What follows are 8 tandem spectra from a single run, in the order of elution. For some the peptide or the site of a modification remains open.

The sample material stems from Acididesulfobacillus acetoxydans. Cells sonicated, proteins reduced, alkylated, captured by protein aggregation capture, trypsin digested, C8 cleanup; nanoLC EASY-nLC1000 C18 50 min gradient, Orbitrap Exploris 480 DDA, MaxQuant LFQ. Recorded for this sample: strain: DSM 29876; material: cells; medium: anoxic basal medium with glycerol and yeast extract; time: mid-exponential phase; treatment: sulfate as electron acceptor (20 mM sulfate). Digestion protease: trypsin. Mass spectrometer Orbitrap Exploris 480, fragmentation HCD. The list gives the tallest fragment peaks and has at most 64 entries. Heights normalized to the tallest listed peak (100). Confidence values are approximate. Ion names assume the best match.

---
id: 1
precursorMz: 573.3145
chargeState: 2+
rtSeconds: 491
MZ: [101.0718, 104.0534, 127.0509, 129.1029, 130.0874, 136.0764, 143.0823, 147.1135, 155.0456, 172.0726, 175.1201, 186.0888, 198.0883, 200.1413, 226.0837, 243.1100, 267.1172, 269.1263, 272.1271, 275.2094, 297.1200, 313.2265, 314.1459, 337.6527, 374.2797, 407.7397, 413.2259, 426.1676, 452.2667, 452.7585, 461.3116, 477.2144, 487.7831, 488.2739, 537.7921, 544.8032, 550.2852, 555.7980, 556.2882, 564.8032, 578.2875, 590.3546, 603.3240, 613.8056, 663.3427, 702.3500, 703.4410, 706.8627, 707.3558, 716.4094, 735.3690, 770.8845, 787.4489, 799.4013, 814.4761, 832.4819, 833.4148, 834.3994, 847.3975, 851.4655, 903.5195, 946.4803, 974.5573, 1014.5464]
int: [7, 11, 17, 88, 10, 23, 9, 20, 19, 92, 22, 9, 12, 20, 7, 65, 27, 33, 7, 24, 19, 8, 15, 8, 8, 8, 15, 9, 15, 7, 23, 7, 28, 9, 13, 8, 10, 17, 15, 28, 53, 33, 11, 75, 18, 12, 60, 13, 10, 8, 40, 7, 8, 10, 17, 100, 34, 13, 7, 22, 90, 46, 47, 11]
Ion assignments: y1 +K (147.1135), y2 +K (275.2094), y3 +V (374.2797), y4 +S (461.3116), y5 +E (590.3546), y6 +L (703.4410), y7 +E (832.4819), y8 +A (903.5195), y8 2+ (452.2667), y9 +A (974.5573), y9 2+ (487.7831), y10 2+ +N (544.8032), b2 +GN (172.0726), b3 +A (243.1100), b4 +A (314.1459), y1-H2O (129.1029), y1-NH3 (130.0874), y7-H2O (814.4761), y7-H2O 2+ (407.7397), b2-NH3 (155.0456), b3-NH3 (226.0837), b4-NH3 (297.1200), b5-NH3 (426.1676), p-NH3 2+ (564.8032), AA internal (143.0823), NA internal (186.0888), AAE internal (272.1271)
Proposed peptide: GNAAELESVKK
Confidence: confident, 99%
Theoretical neutral mass: 1144.6088 Da; Bond coverage: 10 of 10; Measured neutral mass: 1144.614 Da; Residues the ladder does not order: none

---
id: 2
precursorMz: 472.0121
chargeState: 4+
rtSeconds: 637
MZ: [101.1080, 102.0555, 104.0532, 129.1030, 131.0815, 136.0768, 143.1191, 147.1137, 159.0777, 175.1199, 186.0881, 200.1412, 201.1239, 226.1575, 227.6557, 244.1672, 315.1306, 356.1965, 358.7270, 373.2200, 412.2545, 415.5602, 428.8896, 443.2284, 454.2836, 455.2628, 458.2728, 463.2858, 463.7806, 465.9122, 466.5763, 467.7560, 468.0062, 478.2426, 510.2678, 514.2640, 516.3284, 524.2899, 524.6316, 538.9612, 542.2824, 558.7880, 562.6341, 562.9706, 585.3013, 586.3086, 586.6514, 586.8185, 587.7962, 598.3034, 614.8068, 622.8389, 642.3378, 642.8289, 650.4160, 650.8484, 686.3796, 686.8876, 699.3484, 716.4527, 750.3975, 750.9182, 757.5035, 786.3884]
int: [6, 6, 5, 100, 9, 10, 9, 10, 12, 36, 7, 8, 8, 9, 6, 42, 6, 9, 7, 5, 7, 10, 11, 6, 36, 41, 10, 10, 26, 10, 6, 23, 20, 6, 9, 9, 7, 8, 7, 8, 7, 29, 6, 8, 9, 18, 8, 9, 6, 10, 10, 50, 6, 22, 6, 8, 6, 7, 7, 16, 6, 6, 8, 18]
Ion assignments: y1 +K (147.1137), y2 +P (244.1672), y4 2+ +PL (227.6557), y10 2+ (586.8185), y12 2+ +AK (686.3796), y15 3+ +AGA (524.2899), y16 3+ +D (562.6341), y17 3+ +A (586.3086), b2 +KA (200.1412), b5 +DAG (443.2284), b6 +A (514.2640), b7 +A (585.3013), b12 2+ (587.7962), b15 3+ +KEP (510.2678), y1-H2O (129.1030), y2-H2O (226.1575), b13-H2O 2+ (642.8289), a1 (101.1080), p-NH3 4+ (467.7560), ADAG internal (315.1306), immonium E (102.0555), p-NH3 4+ iso1 (468.0062), y16 3+ iso1 (562.9706), y12 2+ iso1 (686.8876)
Proposed peptide: KADAGAAKEFNAKEPLPK
Confidence: confident, 99%
Theoretical neutral mass: 1884.0105 Da; Bond coverage: 12 of 17; Measured neutral mass: 1884.019 Da; Residues the ladder does not order: A4-G5, E9-A12, K13-E14

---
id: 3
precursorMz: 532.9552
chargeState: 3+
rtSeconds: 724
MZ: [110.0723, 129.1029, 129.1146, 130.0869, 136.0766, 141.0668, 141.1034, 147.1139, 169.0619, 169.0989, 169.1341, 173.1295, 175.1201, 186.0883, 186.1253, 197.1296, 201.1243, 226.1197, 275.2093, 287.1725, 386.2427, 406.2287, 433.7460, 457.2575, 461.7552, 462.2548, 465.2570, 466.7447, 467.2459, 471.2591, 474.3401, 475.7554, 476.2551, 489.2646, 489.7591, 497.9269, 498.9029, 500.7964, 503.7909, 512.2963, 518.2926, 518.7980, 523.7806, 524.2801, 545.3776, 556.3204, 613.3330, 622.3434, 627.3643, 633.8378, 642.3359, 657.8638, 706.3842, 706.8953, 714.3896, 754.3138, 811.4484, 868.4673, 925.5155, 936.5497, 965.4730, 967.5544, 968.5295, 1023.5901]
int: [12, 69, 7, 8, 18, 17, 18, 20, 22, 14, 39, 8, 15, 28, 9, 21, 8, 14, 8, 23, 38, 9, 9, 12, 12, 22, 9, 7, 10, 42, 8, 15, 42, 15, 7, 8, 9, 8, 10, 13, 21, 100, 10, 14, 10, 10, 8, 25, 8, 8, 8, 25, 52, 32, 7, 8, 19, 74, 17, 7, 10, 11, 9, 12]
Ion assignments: y1 +K (147.1139), y2 +K (275.2093), y4 +KA (474.3401), y5 +A (545.3776), y8 +YDL (936.5497), y9 +S (1023.5901), y9 2+ (512.2963), y11 2+ +GY (622.3434), y12 2+ +A (657.8638), y13 2+ +P (706.3842), y13 3+ (471.2591), b2 +AN (186.0883), y1-H2O (129.1029), y1-NH3 (130.0869), y9-NH3 2+ (503.7909), y11-H2O 2+ (613.3330), b2-NH3 (169.0619), PAG internal (226.1197), immonium Y (136.0766)
Proposed peptide: ANPAGYSYDLAKAKK
Confidence: confident, 99%
Theoretical neutral mass: 1595.8308 Da; Bond coverage: 9 of 14; Measured neutral mass: 1595.844 Da; Residues the ladder does not order: A1-N2, G5-Y6, Y8-L10, K12-A13

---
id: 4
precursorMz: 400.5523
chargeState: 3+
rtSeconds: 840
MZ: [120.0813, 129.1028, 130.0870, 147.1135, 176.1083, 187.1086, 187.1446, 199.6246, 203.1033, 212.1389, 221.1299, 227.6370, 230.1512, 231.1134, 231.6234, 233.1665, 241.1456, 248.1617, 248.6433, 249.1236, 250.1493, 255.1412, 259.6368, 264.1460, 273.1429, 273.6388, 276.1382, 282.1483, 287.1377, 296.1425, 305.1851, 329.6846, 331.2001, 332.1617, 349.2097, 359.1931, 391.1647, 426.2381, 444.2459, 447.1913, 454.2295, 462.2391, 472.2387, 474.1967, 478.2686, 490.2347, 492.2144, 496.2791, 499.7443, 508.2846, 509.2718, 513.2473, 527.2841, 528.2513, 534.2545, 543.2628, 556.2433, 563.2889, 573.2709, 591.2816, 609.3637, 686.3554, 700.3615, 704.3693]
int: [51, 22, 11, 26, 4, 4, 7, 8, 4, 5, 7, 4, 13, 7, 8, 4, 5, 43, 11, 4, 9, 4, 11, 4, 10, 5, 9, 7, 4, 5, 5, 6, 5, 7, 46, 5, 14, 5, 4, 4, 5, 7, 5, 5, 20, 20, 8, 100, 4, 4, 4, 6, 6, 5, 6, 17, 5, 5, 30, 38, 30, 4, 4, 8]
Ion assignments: y4 (490.2347), y5 +T (591.2816), y5 2+ (296.1425), b6 (609.3637), y2-NH3 (287.1377), y5-H2O (573.2709)
Proposed peptide: LPLVDATEGER
Confidence: possible, 50%
Measured neutral mass: 1198.635 Da

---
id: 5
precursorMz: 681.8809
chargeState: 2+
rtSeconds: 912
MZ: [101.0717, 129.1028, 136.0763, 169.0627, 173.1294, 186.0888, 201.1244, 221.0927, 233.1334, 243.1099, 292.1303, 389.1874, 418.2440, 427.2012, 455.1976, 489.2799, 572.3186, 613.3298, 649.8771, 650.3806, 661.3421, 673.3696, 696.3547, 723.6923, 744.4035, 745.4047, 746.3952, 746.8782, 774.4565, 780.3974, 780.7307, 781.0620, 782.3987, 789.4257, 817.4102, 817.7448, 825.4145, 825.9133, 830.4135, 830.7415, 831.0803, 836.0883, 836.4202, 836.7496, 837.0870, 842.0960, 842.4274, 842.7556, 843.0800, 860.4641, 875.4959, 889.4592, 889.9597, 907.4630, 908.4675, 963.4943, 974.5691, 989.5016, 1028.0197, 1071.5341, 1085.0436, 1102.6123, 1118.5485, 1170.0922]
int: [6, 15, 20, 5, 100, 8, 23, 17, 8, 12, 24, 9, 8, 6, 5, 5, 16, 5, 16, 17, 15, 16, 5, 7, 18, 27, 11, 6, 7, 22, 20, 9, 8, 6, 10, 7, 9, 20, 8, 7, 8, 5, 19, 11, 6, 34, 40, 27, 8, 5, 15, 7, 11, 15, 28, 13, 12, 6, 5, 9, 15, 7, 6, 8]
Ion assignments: y4 (418.2440), y7 +LKD (774.4565), y8 +T (875.4959), y9 +V (974.5691), y10 +Q (1102.6123), b3 +M[+15.9949]LQ (389.1874), a2 (233.1334), p-CH4SO 2+ (649.8771), p-NH3 2+ (673.3696), immonium Q (101.0717), p-CH4SO 2+ iso1 (650.3806)
Proposed peptide: M[+15.9949]LQVTLKDGSVR
Confidence: probable, 90%
Theoretical neutral mass: 1361.7337 Da; Bond coverage: 5 of 11; Measured neutral mass: 1361.747 Da; Residues the ladder does not order: M1-L2, L6-D8, G9-R12
Apparently also in the isolation window: YGAYYATPAQTR (2+), giving b2 (221.0927), b3 (292.1303), b4 (455.1976), y5 (572.3186), y7 (744.4035), y8 (907.4630)

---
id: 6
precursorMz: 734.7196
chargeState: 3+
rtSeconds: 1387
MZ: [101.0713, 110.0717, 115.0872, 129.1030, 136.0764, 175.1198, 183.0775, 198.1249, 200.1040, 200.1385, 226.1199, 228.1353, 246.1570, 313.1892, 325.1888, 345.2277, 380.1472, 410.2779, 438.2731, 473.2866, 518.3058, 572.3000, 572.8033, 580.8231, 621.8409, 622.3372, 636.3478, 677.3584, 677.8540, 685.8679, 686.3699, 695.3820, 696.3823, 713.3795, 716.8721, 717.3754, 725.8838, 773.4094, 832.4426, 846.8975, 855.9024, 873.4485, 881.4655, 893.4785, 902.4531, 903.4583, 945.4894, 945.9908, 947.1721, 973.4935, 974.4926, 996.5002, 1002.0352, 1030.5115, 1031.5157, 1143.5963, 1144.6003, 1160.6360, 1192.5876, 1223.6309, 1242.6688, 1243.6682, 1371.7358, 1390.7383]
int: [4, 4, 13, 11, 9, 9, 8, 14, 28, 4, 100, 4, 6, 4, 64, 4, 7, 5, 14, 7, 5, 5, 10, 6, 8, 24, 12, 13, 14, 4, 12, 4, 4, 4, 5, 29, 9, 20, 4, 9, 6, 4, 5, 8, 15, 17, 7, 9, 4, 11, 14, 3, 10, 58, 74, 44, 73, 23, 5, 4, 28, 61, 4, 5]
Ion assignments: y8 (893.4785), y11 +PGI (1160.6360), y11 2+ (580.8231), y13 +TE (1390.7383), y17 2+ (881.4655), y19 2+ +GA (945.4894), y20 2+ +L (1002.0352), b2 +AQ (200.1040), b3 +L (313.1892), y1-H2O (129.1030), b2-NH3 (183.0775), immonium Q (101.0713), y19 2+ iso1 (945.9908)
Proposed peptide: AQLGASGVQTEPGIFVEKAGDK
Confidence: probable, 90%
Theoretical neutral mass: 2201.1328 Da; Bond coverage: 6 of 21; Measured neutral mass: 2201.137 Da; Residues the ladder does not order: A1-Q2, G4-A5, S6-Q9, T10-E11, P12-I14, F15-K22

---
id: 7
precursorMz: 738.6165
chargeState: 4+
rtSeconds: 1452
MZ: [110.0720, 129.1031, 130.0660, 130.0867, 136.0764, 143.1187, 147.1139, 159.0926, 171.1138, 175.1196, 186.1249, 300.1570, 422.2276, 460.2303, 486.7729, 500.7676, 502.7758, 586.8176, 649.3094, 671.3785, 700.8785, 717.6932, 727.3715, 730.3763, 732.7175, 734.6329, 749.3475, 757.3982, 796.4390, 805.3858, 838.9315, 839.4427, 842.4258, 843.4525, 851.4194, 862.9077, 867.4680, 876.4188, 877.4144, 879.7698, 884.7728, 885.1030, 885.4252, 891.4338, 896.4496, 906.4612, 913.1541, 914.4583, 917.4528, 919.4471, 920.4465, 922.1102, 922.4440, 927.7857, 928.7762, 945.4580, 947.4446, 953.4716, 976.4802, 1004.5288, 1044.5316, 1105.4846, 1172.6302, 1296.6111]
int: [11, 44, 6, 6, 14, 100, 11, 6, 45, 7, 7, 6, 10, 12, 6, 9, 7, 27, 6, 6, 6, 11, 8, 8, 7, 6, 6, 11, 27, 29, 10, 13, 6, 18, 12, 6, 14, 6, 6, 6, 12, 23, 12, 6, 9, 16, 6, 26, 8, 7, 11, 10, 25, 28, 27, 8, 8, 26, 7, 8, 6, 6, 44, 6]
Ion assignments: y1 +K (147.1139), y7 (796.4390), y8 +A (867.4680), y9 +H (1004.5288), y9 2+ (502.7758), y11 +PA (1172.6302), y11 2+ (586.8176), y14 2+ +NNL (757.3982), y15 2+ +Y (838.9315), y16 2+ +D (896.4496), y17 2+ +N (953.4716), y23 3+ (884.7728), y24 3+ +E (927.7857), b2 +AV (171.1138), b3 +E (300.1570), b8 (947.4446), y1-H2O (129.1031), y1-NH3 (130.0867), a2 (143.1187), a8 (919.4471), immonium H (110.0720), immonium Y (136.0764), immonium W (159.0926), y23 3+ iso1 (885.1030)
Proposed peptide: AVETGRM[+15.9949]WVNDYNNLPAHAPFGGYKK
Confidence: probable, 90%
Theoretical neutral mass: 2950.4184 Da; Bond coverage: 12 of 25; Measured neutral mass: 2950.437 Da; Residues the ladder does not order: A1-V2, T4-W8, N13-L15, P16-A17, P20-K25

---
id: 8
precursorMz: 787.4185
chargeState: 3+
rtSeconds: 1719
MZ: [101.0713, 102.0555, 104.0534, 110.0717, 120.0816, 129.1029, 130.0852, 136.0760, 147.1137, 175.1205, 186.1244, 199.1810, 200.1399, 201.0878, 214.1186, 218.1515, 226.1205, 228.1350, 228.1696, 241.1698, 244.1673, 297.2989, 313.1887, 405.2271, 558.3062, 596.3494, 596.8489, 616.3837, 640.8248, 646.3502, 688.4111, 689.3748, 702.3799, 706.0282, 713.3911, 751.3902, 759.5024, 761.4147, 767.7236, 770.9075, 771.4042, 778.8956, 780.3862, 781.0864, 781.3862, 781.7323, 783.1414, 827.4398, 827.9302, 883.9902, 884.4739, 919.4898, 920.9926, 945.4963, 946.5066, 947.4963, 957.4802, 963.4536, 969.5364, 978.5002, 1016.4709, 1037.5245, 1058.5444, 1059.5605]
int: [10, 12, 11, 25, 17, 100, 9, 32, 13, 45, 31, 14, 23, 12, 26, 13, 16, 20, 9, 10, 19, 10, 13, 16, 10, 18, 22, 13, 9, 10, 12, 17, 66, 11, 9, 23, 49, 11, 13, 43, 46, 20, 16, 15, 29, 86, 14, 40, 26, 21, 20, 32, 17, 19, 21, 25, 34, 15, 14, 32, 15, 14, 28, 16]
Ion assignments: y1 +R (175.1205), y3 +MV (405.2271), y13 2+ (702.3799), b2 +NI (228.1350), b8 (957.4802), b17 2+ (920.9926), b18 2+ +D (978.5002), y19-NH3 2+ (1058.5444), a2 (200.1399), p-NH3 3+ (781.7323), AAA internal (214.1186), immonium M (104.0534), immonium F (120.0816)
Proposed peptide: NIPFRDVDISRDAKAAADMVR
Confidence: probable, 90%
Theoretical neutral mass: 2359.2067 Da; Bond coverage: 5 of 20; Measured neutral mass: 2359.234 Da; Residues the ladder does not order: N1-I2, P3-D8, I9-A17, M19-V20